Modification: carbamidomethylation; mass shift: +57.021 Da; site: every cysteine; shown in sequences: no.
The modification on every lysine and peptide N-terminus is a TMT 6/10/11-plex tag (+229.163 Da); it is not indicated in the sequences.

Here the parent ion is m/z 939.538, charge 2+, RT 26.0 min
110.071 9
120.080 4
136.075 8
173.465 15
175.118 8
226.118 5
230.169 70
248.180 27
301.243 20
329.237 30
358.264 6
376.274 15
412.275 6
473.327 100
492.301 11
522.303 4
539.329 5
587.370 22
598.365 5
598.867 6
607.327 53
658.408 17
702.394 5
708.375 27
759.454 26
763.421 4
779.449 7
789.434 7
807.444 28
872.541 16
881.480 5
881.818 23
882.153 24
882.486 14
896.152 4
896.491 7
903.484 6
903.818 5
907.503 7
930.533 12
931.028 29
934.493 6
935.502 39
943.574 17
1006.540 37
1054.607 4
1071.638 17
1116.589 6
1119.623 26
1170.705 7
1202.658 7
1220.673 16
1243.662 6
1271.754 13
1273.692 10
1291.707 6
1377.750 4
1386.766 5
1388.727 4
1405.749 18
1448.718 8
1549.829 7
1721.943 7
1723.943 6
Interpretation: VYDTVQALTANPK - 99%
Modified residues: only the fixed ones; Molecular formula: C79[13C]8H142N18[15N]2O25; Matched intensity: 76%; Bonds covered: 12 of 12; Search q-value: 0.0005; Protein match: 37S ribosomal protein S25, mitochondrial (CTHT_0001410, G0RZ20); Measured neutral mass: 1877.061 Da
Annotation:
| m/z | ion |
|---|---|
| 376.274 | y1 |
| 473.327 | y2 |
| 587.370 | y3 |
| 658.408 | y4 |
| 759.454 | y5 |
| 872.541 | y6 |
| 943.574 | y7 |
| 1071.638 | y8 |
| 1170.705 | y9 |
| 1271.754 | y10 |
| 1386.766 | y11 |
| 1549.829 | y12 |
| 329.237 | b1 |
| 492.301 | b2 |
| 607.327 | b3 |
| 708.375 | b4 |
| 807.444 | b5 |
| 935.502 | b6 |
| 1006.540 | b7 |
| 1119.623 | b8 |
| 1220.673 | b9 |
| 1291.707 | b10 |
| 1405.749 | b11 |
| 358.264 | y1-H2O |
| 1054.607 | y8-NH3 |
| 789.434 | b5-H2O |
| 1202.658 | b9-H2O |
| 1273.692 | b10-H2O |
| 1388.727 | b11-NH3 |
| 301.243 | a1 |
| 779.449 | a5 |
| 907.503 | a6 |
| 1377.750 | a11 |
| 930.533 | p-H2O^2 |
| 931.028 | p-NH3^2 |
| 136.075 | imm(Y) |
| 230.169 | cleaved tag |

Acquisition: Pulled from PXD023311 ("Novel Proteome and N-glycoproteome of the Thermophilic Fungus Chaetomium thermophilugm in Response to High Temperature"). The sample was prepared from Thermochaetoides thermophila. The digesting enzyme was trypsin. MS/MS on Q Exactive Plus, fragmentation by HCD.